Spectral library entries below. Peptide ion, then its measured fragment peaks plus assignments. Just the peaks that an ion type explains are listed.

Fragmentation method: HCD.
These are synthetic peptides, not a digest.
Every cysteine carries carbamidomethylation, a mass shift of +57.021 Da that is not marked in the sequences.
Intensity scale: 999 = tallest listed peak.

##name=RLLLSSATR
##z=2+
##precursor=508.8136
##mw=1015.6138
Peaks
112.09 | 119 <Imm-R-NH3>
157.11 | 129 <y1-H2O>
158.09 | 142 <y1-NH3>
173.13 | 148 <int. LS-CO>
175.12 | 445 <y1>
201.12 | 77 <int. LS>
253.17 | 93 <b2-NH3>
259.14 | 148 <y2-NH3>
383.28 | 61 <b3>
434.24 | 43 <y4>
496.36 | 70 <b4>
499.81 | 184 <precursor-H2O(2+)>
500.30 | 999 <precursor-NH3(2+)>
521.27 | 130 <y5>
583.39 | 54 <b5>
634.35 | 177 <y6>
642.43 | 40 <a6>
652.41 | 60 <b6-H2O>
653.40 | 57 <b6-NH3>
670.43 | 132 <b6>
713.47 | 158 <a7>
724.43 | 61 <b7-NH3>
741.46 | 201 <b7>
747.44 | 315 <y7>
814.52 | 146 <a8>
824.50 | 41 <b8-H2O>
842.51 | 117 <b8>
860.52 | 331 <y8>
//
Confidence: confident, 99%

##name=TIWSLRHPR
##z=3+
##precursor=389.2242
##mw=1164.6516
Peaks
110.07 | 19 <Imm-H>
112.09 | 21 <Imm-R-NH3>
157.11 | 11 <y1-H2O>
158.09 | 11 <y1-NH3>
159.09 | 168 <Imm-W>
175.12 | 77 <y1>
187.14 | 666 <a2>
215.14 | 31 <b2>
255.14 | 42 <y2-NH3>
272.17 | 86 <y2>
274.12 | 15 <int. WS>
339.71 | 19 <y5(2+)>
374.71 | 23 <y6-NH3(2+)>
383.23 | 111 <y6(2+)>
409.23 | 62 <y3>
467.26 | 55 <y7-H2O(2+)>
467.76 | 121 <y7-NH3(2+)>
476.27 | 999 <y7(2+)>
532.81 | 93 <y8(2+)>
543.30 | 54 <int. WSLR>
548.31 | 24 <y4-NH3>
661.39 | 32 <y5-NH3>
748.42 | 84 <y6-NH3>
//
Confidence: confident, 99%

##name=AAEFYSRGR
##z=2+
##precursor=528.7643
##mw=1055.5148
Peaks
112.09 | 115 <Imm-R-NH3>
115.09 | 337 <a2>
120.08 | 107 <Imm-F>
136.08 | 101 <Imm-Y>
143.08 | 649 <b2>
173.09 | 44 <int. AE-CO>
175.12 | 168 <y1>
201.09 | 94 <int. AE>
232.14 | 153 <y2>
249.12 | 79 <int. EF-CO>
272.12 | 488 <b3>
277.12 | 62 <int. EF>
311.16 | 53 <y5-NH3(2+)>
319.67 | 79 <y5(2+)>
348.15 | 47 <int. AEF>
371.22 | 66 <y3-NH3>
384.69 | 65 <y6-NH3(2+)>
391.20 | 72 <a4>
393.21 | 999 <y6(2+)>
419.19 | 113 <b4>
448.72 | 74 <y7-H2O(2+)>
457.73 | 362 <y7(2+)>
458.24 | 498 <y4-NH3>
475.27 | 99 <y4>
493.25 | 376 <y8(2+)>
519.76 | 536 <precursor-H2O(2+)>
621.31 | 618 <y5-NH3>
638.34 | 166 <y5>
768.38 | 529 <y6-NH3>
785.41 | 128 <y6>
825.39 | 59 <b7>
854.42 | 73 <a8>
882.41 | 75 <b8>
897.42 | 286 <y7-NH3>
914.45 | 62 <y7>
968.46 | 90 <y8-NH3>
//
Confidence: confident, 99%

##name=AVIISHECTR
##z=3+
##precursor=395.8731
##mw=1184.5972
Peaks
110.07 | 21 <Imm-H>
143.12 | 788 <a2>
171.11 | 253 <b2>
173.13 | 12 <int. IS-CO>
175.12 | 21 <y1>
185.17 | 39 <int. VI-CO>
197.10 | 14 <int. SH-CO>
199.18 | 316 <int. II-CO>
201.12 | 17 <int. IS>
213.16 | 26 <int. VI>
225.10 | 58 <int. SH>
227.18 | 110 <int. II>
276.17 | 11 <y2>
284.20 | 22 <b3>
314.21 | 19 <int. IIS>
338.18 | 12 <int. ISH>
339.17 | 26 <y8(3+)>
351.65 | 324 <y5(2+)>
354.14 | 13 <int. SHE>
386.16 | 47 <y6-H2O(2+)>
436.20 | 66 <y3>
442.71 | 39 <y7-H2O(2+)>
451.27 | 12 <int. IISH>
451.71 | 572 <y7(2+)>
499.25 | 52 <y8-H2O(2+)>
508.25 | 999 <y8(2+)>
557.79 | 64 <y9(2+)>
565.24 | 175 <y4>
702.30 | 94 <y5>
771.32 | 15 <y6-H2O>
789.33 | 440 <y6>
902.42 | 44 <y7>
//
Confidence: confident, 99%